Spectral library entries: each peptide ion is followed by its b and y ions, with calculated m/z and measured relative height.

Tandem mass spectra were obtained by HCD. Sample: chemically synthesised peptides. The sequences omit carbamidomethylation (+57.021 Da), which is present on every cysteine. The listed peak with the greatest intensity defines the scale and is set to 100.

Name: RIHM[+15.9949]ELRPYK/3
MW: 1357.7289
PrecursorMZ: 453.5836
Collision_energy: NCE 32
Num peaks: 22
147.113 35 y1
204.129 51 b3^2+
270.192 31 b2
277.647 24 b4^2+
310.176 21 y2
338.711 37 y5^2+
342.168 19 b5^2+
398.710 2 b6^2+
403.232 4 y6^2+
407.251 100 b3
476.750 24 y7^2+
525.287 6 b8^2+
545.279 6 y8^2+
554.287 4 b4
563.330 17 y4
601.821 2 y9^2+
606.819 31 b9^2+
676.414 36 y5
683.329 9 b5
796.413 2 b6
805.457 31 y6
952.492 5 y7

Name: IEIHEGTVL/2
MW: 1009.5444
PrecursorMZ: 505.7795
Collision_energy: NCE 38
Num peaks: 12
132.102 100 y1
231.170 14 y2
243.134 31 b2
340.174 3 b6^2+
493.277 38 b4
622.320 30 b5
655.341 6 y6
679.341 20 b6
768.425 2 y7
780.389 20 b7
879.457 2 b8
897.468 1 y8

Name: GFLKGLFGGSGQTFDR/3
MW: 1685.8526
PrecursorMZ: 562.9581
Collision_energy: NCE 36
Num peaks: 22
175.119 54 y1
205.097 20 b2
219.111 4 y3^2+
290.146 21 y2
318.181 9 b3
437.214 51 y3
446.276 12 b4
503.298 17 b5
538.262 100 y4
616.382 27 b6
666.321 22 y5
685.347 3 y13^2+
723.342 40 y6
763.450 9 b7
810.374 15 y7
820.472 5 b8
867.396 12 y8
877.493 8 b9
924.417 22 y9
964.525 1 b10
1071.485 5 y10
1241.591 3 y12